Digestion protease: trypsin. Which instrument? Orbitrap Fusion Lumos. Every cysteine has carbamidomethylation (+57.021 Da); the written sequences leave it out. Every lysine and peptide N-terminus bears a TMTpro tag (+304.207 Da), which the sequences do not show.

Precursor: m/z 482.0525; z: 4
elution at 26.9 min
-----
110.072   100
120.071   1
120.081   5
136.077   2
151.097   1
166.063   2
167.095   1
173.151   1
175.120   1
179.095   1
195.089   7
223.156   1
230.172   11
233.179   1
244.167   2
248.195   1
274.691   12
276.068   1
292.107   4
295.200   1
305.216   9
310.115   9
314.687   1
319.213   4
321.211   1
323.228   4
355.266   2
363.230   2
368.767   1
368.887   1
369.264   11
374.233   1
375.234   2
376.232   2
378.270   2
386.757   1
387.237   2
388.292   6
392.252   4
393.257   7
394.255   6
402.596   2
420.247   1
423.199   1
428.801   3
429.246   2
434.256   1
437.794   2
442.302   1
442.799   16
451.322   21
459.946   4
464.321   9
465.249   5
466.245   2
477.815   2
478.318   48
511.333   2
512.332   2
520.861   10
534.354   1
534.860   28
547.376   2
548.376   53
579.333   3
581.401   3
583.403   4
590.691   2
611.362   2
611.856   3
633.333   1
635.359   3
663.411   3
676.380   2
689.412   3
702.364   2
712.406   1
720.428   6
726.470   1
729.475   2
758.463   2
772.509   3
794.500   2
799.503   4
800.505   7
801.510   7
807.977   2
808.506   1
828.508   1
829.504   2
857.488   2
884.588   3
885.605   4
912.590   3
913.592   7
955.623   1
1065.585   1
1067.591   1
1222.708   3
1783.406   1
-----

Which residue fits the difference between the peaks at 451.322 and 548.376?
The interval measures 97.054 and matches proline (P), residue mass 97.053.

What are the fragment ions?
451.32 y1, 548.38 y2, 274.69 y2++, 720.43 y4, 857.49 y5, 429.25 y5++, 369.26 b1++, 884.59 b2, 442.80 b2++, 955.62 b3, 478.32 b3++, 534.86 b4++, 402.60 b5+++, 689.41 b7++, 459.95 b7+++, 167.10 int(HG-CO), 195.09 int(HG), 310.12 int(HGD), 423.20 int(IHGD), 110.07 H immonium, 120.08 F immonium, 305.22 intact tag

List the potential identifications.
  KFAIHGDPK (confidence 99%)

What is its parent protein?
Tubulin polymerization-promoting protein family member 3 (Tppp3, Q9CRB6), residues 16 to 24.

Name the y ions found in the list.
y1, y2, y4 and y5.

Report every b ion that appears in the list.
b1, b2, b3, b4, b5 and b7.

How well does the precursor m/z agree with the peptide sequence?
Using the theoretical m/z of 482.0502, one obtains an error of +4.8 ppm.